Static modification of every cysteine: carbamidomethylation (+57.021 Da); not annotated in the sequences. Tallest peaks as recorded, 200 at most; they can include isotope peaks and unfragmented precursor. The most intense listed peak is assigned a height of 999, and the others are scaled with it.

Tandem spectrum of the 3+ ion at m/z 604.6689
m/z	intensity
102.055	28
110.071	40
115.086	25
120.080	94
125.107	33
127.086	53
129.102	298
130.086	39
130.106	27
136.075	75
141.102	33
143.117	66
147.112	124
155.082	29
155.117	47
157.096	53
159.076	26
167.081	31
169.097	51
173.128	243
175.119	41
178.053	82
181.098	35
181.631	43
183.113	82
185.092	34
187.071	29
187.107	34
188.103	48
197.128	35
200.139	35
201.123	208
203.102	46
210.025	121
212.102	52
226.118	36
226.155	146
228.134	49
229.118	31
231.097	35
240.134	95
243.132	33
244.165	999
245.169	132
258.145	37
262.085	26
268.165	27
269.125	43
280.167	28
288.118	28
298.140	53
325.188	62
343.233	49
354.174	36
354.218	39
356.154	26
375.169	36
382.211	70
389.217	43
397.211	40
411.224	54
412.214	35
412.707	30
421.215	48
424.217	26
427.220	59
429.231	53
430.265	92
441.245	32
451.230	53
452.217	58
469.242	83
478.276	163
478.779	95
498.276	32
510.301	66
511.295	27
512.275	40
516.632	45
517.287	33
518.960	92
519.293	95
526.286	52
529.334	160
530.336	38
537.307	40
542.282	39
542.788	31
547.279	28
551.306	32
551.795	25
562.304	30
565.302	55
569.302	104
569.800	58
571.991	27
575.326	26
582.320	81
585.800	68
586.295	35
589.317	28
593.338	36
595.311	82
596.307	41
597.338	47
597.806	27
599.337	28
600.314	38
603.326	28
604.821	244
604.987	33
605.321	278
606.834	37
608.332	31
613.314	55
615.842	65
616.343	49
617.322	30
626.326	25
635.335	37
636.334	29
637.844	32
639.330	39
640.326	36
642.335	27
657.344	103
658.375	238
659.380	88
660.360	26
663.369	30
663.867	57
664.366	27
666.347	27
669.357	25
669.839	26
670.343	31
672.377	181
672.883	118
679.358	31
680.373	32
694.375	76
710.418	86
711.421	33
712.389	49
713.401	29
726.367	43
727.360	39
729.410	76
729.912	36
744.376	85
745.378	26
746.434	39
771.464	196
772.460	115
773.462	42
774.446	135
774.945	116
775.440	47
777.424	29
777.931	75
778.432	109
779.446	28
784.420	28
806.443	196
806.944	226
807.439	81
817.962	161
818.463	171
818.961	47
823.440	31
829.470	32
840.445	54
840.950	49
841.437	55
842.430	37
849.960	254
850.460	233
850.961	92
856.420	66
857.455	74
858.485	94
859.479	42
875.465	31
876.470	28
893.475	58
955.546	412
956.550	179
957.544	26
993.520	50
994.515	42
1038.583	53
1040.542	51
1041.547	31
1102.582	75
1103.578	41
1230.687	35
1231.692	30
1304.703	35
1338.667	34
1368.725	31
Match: LSGPNLKM(+15.99)PSLEVSVPK (firm, 99%)
Modifications: oxidation on M8
Calculated monoisotopic mass: 1810.9863 Da
Precursor error: -0.8 ppm
Explained intensity: 64%
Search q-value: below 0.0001
Observed mass: 1810.985 Da
Order taken from the database: none
Peak assignments: 102.06 imm(E), 127.09 internal GP-28, 129.10 y1-18, 130.09 y1-17, 130.11 y1-18 M+1, 147.11 y1, 155.08 internal GP, 157.10 internal PS-28, 167.08 internal PS-18, 169.10 internal VS-18, 173.13 a2, 183.11 b2-18, 185.09 internal PS, 187.11 internal VS, 197.13 internal VP, 200.14 internal NL-28, 201.12 b2, 212.10 internal PN, 226.16 y2-18, 228.13 internal NL, 229.12 internal EV, 240.13 b3-18, 243.13 internal LE, 244.17 y2, 245.17 y2 M+1, 258.15 b3, 269.13 internal GPN, 325.19 internal PNL, 343.23 y3, 356.15 internal SGPN, 382.21 internal GPNL, 427.22 internal PSLE, 429.23 b8(2+), 430.27 y4, 441.25 a5, 451.23 b5-18, 452.22 b5-17, 469.24 b5, 478.28 y9(2+), 478.78 y9(2+) M+1, 518.96 y14(3+), 519.29 y14(3+) M+1, 526.29 internal PSLEV, 529.33 y5, 530.34 y5 M+1, 551.80 y10(2+), 565.30 b6-17, 569.30 b11-17(2+), 569.80 b11-17(2+) M+1, 582.32 b6, 600.31 internal PNLKM(+15.99), 606.83 y11-18(2+), 615.84 y11(2+), 616.34 y11(2+) M+1, 642.34 b12(2+), 658.38 y6, 659.38 y6 M+1, 663.87 y12-17(2+), 664.37 y12-17(2+) M+1, 672.38 y12(2+), 672.88 y12(2+) M+1, 710.42 b7, 711.42 b7 M+1, 729.41 y13(2+), 729.91 y13(2+) M+1, 771.46 y7, 774.45 y15-64(2+), 774.95 y15-64(2+) M+1, 775.44 y15-64(2+) M+2, 777.93 y14(2+), 778.43 y14(2+) M+1, 806.44 y15(2+), 806.94 y15(2+) M+1, 807.44 y15(2+) M+2, 817.96 y16-64(2+), 818.46 y16-64(2+) M+1, 818.96 y16-64(2+) M+2, 841.44 y16-17(2+), 849.96 y16(2+), 850.46 y16(2+) M+1, 850.96 y16(2+) M+2, 857.46 b8, 858.49 y8, 955.55 y9, 956.55 y9 M+1, 1038.58 y10-64, 1102.58 y10, 1103.58 y10 M+1, 1230.69 y11, 1231.69 y11 M+1

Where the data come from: The sample under study is from Mus musculus. The sample: material: keratinocytes; genotype: Cre-inducible TurboID-MAP3K1 transgenic. The digesting enzyme was trypsin. The measurements used Orbitrap Eclipse as the mass spectrometer and HCD for fragmentation.